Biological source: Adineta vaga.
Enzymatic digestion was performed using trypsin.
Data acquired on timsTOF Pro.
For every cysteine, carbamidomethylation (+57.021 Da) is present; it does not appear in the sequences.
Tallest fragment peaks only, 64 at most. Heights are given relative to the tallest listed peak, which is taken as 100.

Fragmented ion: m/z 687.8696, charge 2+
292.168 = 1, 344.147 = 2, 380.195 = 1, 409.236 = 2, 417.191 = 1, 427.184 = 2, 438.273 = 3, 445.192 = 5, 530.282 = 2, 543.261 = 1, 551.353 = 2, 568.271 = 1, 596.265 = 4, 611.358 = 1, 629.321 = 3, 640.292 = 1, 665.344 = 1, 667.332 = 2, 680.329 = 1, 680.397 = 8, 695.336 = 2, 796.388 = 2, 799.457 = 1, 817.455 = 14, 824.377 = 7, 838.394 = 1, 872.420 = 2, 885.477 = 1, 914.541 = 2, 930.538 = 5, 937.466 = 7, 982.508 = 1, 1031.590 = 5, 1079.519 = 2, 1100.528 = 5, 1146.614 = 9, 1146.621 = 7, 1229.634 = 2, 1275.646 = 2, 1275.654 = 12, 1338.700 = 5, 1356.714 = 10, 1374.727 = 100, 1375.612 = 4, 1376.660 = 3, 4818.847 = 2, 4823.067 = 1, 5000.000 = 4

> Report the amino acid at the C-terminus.
Lysine, symbol K.

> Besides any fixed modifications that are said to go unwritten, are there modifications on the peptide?
No modifications to list.

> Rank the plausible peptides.
1. IEDTVHELYKK (confidence 0.95)

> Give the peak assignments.
y6^2 409.236
y3 438.273
y4 551.353
y5 680.397
b6 695.336
a7 796.388
y6-H2O 799.457
y6 817.455
b7 824.377
b8 937.466
b9 1100.528
precursor 1374.727

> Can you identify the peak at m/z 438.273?
The ion y3 gives the peak at m/z 438.273; it corresponds to the last 3 residues (YKK), charge 1+.

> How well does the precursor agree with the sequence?
The calculated m/z is 687.8668, so the error is +4.0 ppm.

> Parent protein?
TMEM205-like domain-containing protein (XAT740_LOCUS23937, A0A814WT02, Adineta ricciae), residues 8 to 18.

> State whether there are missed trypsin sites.
No cut occurred after K10, so the count is 1.